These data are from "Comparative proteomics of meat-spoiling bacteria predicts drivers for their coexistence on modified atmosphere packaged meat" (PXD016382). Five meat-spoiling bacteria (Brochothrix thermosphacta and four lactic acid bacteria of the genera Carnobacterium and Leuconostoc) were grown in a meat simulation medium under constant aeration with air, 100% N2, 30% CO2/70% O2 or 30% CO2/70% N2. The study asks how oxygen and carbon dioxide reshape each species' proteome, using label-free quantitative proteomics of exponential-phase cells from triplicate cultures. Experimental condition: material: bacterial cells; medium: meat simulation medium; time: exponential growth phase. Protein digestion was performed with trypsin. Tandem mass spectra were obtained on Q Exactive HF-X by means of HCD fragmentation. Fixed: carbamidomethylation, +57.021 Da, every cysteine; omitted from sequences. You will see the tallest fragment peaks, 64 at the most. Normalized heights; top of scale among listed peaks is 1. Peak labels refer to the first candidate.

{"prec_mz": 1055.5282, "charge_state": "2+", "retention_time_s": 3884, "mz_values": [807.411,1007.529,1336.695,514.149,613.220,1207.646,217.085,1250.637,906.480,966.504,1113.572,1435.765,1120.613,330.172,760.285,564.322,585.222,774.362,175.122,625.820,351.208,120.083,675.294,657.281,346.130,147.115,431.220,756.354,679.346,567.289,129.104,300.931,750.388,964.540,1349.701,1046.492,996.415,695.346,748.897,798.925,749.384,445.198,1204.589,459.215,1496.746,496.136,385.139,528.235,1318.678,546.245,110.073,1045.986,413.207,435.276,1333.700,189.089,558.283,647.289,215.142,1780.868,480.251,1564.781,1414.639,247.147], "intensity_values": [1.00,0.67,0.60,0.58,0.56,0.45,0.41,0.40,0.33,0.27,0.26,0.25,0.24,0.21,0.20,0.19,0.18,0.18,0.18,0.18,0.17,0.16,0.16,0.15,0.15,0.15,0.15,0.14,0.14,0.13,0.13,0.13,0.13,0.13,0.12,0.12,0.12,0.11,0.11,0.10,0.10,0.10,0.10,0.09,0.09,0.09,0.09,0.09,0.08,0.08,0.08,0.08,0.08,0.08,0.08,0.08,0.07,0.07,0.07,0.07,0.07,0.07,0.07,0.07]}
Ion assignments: 175.122 y1; 435.276 y3; 564.322 y4; 679.346 y5; 750.388 y6; 807.411 y7; 906.480 y8; 1007.529 y9; 1120.613 y10; 1207.646 y11; 1336.695 y12; 1435.765 y13; 1780.868 y16; 217.085 b2; 330.172 b3; 431.220 b4; 546.245 b5; 675.294 b6; 774.362 b7; 1318.678 y12-H2O; 413.207 b4-H2O; 528.235 b5-H2O; 657.281 b6-H2O; 756.354 b7-H2O; 189.089 a2; 215.142 int. IT; 346.130 int. TDE; 445.198 int. TDEV; 459.215 int. EITD; 120.083 immonium F
Top candidate: SEITDEVESLTVGADEFIR (99%)
Calculated mass: 2109.0114 Da | Share of listed intensity explained: 56% | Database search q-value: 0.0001 | Species: Brochothrix thermosphacta | Observed mass: 2109.042 Da | Order taken from the database: S1-E2, F17-I18